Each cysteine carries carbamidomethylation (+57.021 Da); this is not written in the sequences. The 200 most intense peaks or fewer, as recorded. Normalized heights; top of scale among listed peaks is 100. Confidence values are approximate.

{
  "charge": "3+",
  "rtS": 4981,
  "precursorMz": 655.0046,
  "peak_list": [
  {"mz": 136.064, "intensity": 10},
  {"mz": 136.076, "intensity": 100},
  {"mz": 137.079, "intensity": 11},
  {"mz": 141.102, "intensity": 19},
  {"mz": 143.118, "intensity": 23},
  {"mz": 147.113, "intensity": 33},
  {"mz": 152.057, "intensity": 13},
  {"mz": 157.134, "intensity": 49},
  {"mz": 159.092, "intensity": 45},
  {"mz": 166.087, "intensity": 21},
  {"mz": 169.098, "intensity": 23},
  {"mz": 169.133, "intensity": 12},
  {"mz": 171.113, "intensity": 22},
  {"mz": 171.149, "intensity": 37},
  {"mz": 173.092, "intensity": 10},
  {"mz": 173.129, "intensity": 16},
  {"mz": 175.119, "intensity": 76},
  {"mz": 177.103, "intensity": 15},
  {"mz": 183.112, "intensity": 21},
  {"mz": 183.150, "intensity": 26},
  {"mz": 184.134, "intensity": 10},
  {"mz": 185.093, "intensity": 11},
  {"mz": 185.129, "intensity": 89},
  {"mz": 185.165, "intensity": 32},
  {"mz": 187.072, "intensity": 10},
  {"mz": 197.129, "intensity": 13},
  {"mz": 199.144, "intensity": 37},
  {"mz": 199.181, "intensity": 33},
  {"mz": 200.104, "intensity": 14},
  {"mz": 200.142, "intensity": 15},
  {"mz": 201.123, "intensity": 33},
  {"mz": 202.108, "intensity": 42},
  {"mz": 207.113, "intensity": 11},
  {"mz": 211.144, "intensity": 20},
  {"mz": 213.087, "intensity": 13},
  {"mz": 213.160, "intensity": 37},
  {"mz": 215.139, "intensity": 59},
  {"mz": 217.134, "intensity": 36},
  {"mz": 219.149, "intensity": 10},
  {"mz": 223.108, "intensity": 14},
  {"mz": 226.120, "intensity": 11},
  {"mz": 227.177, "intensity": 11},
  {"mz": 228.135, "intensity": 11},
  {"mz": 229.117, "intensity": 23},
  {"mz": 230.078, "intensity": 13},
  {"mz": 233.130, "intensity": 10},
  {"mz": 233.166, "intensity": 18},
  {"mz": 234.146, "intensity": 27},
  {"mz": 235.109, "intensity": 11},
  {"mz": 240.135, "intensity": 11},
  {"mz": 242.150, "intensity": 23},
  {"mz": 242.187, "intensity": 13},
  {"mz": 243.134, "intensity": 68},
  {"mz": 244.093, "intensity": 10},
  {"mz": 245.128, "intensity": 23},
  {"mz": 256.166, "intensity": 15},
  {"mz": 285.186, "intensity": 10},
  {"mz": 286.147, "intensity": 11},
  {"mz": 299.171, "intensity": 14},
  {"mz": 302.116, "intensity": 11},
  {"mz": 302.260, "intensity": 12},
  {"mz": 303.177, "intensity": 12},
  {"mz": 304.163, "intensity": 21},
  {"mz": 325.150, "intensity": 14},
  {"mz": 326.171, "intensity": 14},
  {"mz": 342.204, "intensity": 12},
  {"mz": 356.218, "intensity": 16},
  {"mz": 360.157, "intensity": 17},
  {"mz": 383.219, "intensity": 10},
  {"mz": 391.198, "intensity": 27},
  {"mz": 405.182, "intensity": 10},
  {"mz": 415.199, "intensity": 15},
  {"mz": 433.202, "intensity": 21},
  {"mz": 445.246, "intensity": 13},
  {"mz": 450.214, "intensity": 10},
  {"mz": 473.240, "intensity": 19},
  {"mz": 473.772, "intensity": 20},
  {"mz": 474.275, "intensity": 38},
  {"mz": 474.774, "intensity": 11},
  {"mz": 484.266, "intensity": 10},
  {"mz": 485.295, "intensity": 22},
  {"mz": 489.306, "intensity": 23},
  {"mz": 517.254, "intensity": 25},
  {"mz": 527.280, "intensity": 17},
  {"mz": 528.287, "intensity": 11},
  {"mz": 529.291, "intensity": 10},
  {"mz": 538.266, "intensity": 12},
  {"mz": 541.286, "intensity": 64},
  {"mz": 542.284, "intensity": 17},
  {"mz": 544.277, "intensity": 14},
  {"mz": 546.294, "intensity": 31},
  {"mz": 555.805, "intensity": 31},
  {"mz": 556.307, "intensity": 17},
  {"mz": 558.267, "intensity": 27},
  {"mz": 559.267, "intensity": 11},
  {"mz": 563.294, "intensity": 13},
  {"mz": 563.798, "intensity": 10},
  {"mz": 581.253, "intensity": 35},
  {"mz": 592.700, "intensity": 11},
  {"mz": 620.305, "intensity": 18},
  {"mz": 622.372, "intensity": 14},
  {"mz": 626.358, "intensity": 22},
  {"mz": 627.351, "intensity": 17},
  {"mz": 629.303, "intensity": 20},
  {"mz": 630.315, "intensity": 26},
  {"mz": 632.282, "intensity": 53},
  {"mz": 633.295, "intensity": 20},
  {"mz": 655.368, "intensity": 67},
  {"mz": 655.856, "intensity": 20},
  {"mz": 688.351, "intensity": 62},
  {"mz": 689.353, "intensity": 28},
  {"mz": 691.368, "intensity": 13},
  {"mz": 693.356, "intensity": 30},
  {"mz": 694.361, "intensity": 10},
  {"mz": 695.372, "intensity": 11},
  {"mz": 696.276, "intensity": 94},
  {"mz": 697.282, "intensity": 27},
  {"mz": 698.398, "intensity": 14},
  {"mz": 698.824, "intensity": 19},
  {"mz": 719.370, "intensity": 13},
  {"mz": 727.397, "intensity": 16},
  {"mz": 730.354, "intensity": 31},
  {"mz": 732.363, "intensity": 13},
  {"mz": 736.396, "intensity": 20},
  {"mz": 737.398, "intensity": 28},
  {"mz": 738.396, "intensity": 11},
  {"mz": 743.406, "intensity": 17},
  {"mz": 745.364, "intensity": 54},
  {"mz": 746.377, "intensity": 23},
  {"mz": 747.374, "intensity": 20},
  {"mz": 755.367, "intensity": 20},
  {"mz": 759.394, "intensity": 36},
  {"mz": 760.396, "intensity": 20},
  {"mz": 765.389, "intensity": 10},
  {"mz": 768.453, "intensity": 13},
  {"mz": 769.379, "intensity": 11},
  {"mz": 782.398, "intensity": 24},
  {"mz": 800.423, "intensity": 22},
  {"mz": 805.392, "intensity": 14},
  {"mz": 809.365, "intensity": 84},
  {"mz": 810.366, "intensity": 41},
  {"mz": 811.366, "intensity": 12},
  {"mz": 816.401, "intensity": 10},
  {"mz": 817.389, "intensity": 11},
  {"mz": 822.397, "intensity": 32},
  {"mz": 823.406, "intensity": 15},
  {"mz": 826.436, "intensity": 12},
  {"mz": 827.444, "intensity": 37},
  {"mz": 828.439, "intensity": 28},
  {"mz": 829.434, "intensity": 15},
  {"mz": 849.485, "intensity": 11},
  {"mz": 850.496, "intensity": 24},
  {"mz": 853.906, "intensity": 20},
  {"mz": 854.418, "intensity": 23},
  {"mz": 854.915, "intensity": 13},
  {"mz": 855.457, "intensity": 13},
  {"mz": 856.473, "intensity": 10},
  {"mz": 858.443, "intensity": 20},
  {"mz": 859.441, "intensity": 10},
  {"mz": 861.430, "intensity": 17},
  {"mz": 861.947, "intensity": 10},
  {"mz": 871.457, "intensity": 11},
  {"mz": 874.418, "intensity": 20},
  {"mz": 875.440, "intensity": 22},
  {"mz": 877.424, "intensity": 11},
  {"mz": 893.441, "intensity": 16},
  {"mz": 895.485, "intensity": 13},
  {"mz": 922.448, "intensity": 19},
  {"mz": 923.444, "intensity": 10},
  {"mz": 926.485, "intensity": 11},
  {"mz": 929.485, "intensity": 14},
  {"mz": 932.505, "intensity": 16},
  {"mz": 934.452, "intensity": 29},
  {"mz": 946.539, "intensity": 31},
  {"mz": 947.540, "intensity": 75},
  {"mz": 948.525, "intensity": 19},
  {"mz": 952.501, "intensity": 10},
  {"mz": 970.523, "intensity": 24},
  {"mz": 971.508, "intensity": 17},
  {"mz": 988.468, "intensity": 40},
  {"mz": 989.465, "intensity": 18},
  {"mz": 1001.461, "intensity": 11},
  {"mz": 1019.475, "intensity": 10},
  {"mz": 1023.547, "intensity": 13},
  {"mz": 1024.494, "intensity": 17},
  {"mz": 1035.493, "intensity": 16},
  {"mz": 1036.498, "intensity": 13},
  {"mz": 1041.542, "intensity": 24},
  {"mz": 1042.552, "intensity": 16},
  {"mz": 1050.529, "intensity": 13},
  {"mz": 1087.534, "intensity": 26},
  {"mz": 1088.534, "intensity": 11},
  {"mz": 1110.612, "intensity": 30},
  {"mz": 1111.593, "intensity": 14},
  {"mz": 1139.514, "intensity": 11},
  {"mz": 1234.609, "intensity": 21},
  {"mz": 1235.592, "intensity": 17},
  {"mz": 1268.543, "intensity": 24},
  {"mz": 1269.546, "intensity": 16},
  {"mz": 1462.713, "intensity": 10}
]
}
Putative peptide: SPTIQVSSIGAIIDMM[Oxidation]QR, probability 0.50 / SPTIQVSSIGAIIDM[Oxidation]MQR, probability 0.45
Organism: Ectocarpus siliculosus
Observed mass: 1961.992 Da
Marked peaks (best match): y1+ (175.119), b2+ (185.093), y2-NH3+ (286.147), y2+ (303.177), y6++ (405.182), y3+ (450.214), y9-NH3++ (517.254), b5+ (527.280), b5+ iso1 (528.287), y4+ (581.253), b6+ (626.358), y5-CH4SO+ (632.282), b7-H2O+ (695.372), y5+ (696.276), y5+ iso1 (697.282), y6-CH4SO+ (745.364), b8-H2O+ (782.398), b8+ (800.423), y6+ (809.365), y6+ iso1 (810.366), y6+ iso2 (811.366), b9-H2O+ (895.485), y7+ (922.448), y7+ iso1 (923.444), y17-H2O++ (929.485), b10-H2O+ (952.501), b10+ (970.523), b11-H2O+ (1023.547), b11+ (1041.542), b11+ iso1 (1042.552)

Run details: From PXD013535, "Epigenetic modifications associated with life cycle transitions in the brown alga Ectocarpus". The biological material was derived from Ectocarpus siliculosus. Sample conditions: strain: Ec32; material: histones from isolated nuclei; extract: acid-extracted histones, SDS-PAGE gel band, protease digest. Proteins were proteolysed with trypsin. Fragment spectra were generated by HCD and measured on Q Exactive HF-X.